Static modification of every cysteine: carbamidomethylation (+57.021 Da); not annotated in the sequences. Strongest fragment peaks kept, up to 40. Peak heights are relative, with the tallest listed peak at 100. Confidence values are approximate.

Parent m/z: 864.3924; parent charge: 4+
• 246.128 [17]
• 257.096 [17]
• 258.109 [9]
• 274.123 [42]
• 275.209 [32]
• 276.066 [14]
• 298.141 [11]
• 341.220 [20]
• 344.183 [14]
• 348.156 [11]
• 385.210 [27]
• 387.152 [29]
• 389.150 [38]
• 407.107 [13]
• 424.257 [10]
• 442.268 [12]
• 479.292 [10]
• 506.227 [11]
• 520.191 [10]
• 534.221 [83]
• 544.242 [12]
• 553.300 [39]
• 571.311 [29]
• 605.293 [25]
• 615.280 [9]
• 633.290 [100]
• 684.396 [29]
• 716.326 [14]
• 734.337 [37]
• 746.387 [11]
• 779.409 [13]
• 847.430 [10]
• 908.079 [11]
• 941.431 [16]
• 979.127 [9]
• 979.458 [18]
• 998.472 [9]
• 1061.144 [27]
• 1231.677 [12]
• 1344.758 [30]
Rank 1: LCDMLTSVGDRFSEDEIDEMLHDCPVDKK (90%)
Mods: only the fixed ones; Chemical formula: C143H228N38O53S4; Calculated mass: 3453.5197 Da; Mass error: +6.0 ppm; Cleavages seen: 8 of 28; Measured neutral mass: 3453.540 Da
Fragment matches: y2 = 275.21; y6 = 746.39; y8 = 998.47; y15(3+) = 615.28; y24(3+) = 941.43; y25(3+) = 979.13; y27(3+) = 1061.14; b2 = 274.12; b3 = 389.15; b4 = 520.19; a2 = 246.13; internal CDM = 407.11; y25(3+) M+1 = 979.46

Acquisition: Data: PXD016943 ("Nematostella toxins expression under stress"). The sample analysed here came from Nematostella vectensis. Protein cleavage by trypsin. Measured on Q Exactive (HCD).